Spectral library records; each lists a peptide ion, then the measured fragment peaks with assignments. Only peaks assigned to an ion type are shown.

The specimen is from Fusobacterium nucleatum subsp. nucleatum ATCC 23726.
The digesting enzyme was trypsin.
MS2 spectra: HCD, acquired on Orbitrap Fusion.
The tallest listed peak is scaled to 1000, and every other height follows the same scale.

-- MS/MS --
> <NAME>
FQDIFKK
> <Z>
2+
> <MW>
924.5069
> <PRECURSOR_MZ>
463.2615
mz	Int.	assignment
120.081	1000	imm F
129.102	458	y1-H2O
130.086	110	y1-NH3
147.113	145	y1
257.198	35	y2-H2O
258.182	19	y2-NH3
259.108	54	b2-NH3
275.208	120	y2
276.135	59	b2
357.177	46	internal-QDI
374.135	25	b3-NH3
380.722	19	y6-H2O^2
381.214	31	y6-NH3^2
391.162	68	b3
422.277	106	y3
535.361	43	y4
650.388	97	y5
760.436	19	y6-H2O
761.419	58	y6-NH3
778.446	34	y6
Probability correct: 99%

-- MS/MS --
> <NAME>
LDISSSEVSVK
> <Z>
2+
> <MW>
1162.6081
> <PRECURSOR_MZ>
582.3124
mz	Int.	assignment
129.102	461	y1-H2O
130.086	167	y1-NH3
147.113	379	y1
201.124	883	a2
229.119	687	b2
272.161	123	y5-H2O^2
333.214	552	y3
432.283	291	y4
648.357	141	y6
735.389	467	y7
822.422	1000	y8
935.505	361	y9
1050.532	236	y10
Probability correct: 99%

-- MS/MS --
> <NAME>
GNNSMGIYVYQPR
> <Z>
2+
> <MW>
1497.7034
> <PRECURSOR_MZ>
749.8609
mz	Int.	assignment
136.076	135	imm Y
155.045	42	b2-NH3
172.072	171	b2
175.119	120	y1
202.083	62	internal-NS
226.119	89	internal-QP
235.144	39	internal-YV-CO
255.146	220	y2-NH3
263.140	69	internal-YV
269.089	100	b3-NH3
272.172	298	y2
286.115	41	b3
292.130	49	internal-YQ
334.177	77	internal-GIY
355.137	83	b4-H2O
356.121	61	b4-NH3
373.147	71	b4
400.231	117	y3
433.245	49	internal-GIYV
563.295	323	y4
662.363	281	y5
825.427	921	y6
938.511	207	y7
995.532	1000	y8
1126.573	331	y9
1213.605	158	y10
1327.650	35	y11
Probability correct: 99%

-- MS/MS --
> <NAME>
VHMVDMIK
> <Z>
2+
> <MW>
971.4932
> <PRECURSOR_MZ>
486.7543
mz	Int.	assignment
104.053	199	imm M
110.071	650	imm H
129.102	476	y1-H2O
130.086	508	y1-NH3
147.113	645	y1
209.140	278	a2
237.135	1000	b2
260.198	275	y2
346.144	994	internal-MVD
350.165	88	b3-H2O
368.176	363	b3
391.238	188	y3
437.221	333	y7^2
477.185	166	internal-MVDM
483.203	449	internal-HMVD
506.265	151	y4
582.272	289	b5
605.334	169	y5
713.313	80	b6
736.375	355	y6
Probability correct: 99%

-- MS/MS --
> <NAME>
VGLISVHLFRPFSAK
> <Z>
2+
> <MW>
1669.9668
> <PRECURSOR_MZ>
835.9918
mz	Int.	assignment
147.113	166	y1
157.097	113	b2
199.181	222	internal-LI-CO
201.123	81	y2-NH3
223.155	78	internal-HL-CO
227.176	119	internal-LI
251.150	102	internal-HL
270.182	605	b3
305.183	106	y3
324.167	94	internal-SVH
437.252	81	internal-ISVH
452.287	73	b5-H2O
470.299	111	b5
549.305	201	y5
551.813	306	y9^2
644.863	155	y11^2
701.405	90	y12^2
701.907	90	y12^2 M+1
705.405	134	y6
706.422	168	b7
852.475	443	y7
965.559	522	y8
1085.592	73	y9-NH3
1102.617	1000	y9
1122.679	71	b10
1201.685	260	y10
1271.702	92	y11-NH3
1288.719	700	y11
1401.802	128	y12
Probability correct: 99%

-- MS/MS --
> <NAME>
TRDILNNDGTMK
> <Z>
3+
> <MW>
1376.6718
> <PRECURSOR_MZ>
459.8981
mz	Int.	assignment
129.103	358	y1-H2O
130.087	139	y1-NH3
147.113	263	y1
215.085	37	internal-TM-H2O
230.078	41	internal-ND
233.096	84	internal-TM
241.130	83	b2-NH3
258.157	41	b2
278.154	176	y2
356.158	65	b3-NH3
373.184	1000	b3
379.202	54	y3
418.213	59	y4-H2O
436.223	195	y4
458.273	316	a4
486.268	677	b4
551.250	102	y5
571.357	164	a5
599.352	195	b5
665.293	91	y6
713.394	118	b6
762.311	96	y7-NH3
779.336	69	y7
Probability correct: 99%